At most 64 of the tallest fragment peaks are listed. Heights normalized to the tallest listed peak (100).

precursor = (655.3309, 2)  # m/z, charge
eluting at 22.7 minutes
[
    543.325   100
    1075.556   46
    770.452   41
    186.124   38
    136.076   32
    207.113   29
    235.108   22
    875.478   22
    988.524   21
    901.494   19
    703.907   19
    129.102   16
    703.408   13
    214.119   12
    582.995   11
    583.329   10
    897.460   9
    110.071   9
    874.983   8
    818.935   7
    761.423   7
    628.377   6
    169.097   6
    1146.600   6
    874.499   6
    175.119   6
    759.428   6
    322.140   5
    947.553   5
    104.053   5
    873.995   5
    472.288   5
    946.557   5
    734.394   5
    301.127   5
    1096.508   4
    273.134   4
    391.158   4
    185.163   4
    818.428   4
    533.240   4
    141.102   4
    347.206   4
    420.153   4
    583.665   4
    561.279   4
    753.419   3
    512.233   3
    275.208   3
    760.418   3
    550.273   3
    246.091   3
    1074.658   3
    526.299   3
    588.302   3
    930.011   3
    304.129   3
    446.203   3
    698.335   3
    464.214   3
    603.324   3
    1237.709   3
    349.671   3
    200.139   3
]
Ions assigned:
y1 175.119
y3 347.206
y5 543.325
y7 770.452
y8 901.494
y9 988.524
y10 1075.556
y11 1146.600
b2 235.108
b3 322.140
y5-NH3 526.299
y7-NH3 753.419
b3-H2O 304.129
b4-H2O 391.158
a2 207.113
MN internal 246.091
SSMN internal 420.153
imm(M) 104.053
imm(Y) 136.076
Peptide: YASSMNIPVTAR
Estimated confidence: high
Theoretical neutral mass: 1308.6496 Da; Backbone bonds with an ion: 8 of 11; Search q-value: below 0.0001; Taxon: Akkermansia muciniphila; Order taken from the database: N6-I7, P8-V9, T10-A11

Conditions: Organism of origin: Akkermansia muciniphila ATCC BAA-835. Sample details: strain: MucT (ATCC BAA-835); material: cells; medium: basal medium; treatment: vehicle control; time: 12 h. The proteins had been digested by trypsin. These are HCD spectra acquired on Orbitrap Exploris 480.